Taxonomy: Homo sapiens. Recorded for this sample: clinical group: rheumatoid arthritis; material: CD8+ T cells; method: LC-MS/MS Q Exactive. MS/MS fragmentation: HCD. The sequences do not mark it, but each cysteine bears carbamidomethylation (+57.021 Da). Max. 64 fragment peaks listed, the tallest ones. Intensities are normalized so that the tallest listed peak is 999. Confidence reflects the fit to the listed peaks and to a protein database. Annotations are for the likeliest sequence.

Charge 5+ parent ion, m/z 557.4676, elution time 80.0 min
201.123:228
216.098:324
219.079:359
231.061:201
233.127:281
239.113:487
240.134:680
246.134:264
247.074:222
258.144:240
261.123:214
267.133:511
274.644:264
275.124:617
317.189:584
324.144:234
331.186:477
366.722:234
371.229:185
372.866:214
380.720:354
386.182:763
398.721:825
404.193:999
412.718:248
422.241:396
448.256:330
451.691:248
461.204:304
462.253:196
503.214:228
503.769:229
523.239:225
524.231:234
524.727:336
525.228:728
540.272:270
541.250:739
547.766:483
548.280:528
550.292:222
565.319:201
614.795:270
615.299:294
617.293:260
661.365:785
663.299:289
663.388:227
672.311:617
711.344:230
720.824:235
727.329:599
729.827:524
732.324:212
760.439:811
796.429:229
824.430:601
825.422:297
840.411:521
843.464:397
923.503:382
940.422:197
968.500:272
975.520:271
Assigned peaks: y2 267.133; y3 404.193; y4 541.250; y5 727.329; y6 840.411; y7 968.500; y9(2+) 614.795; y10(2+) 672.311; y11(2+) 729.827; b2 261.123; b8 923.503; b8(2+) 462.253; y3-18 386.182; y4-18 523.239; y8-18(2+) 540.272; y10-18(2+) 663.299; y11-18(2+) 720.824; b9-18(2+) 503.769; b12-18(2+) 711.344; a2 233.127; EKI internal 371.229; WHH internal 461.204; KIWH internal 565.319; y9(2+) M+1 615.299
Match: YPIEHGIITNWDDMEKIWHHTF picked at isotope +1
Confidence in the match: highly likely, 90%
Mods: none
Formula: C130H180N32O35S
Monoisotopic mass: 2781.3010 Da
Share of listed intensity explained: 38%
Cleavages seen: 11 of 21
Precursor neutral mass: 2782.302 Da (M+1 peak)
Residues whose order the peaks leave open: Y1-P2, I3-I8, T9-W11, M14-E15, T21-F22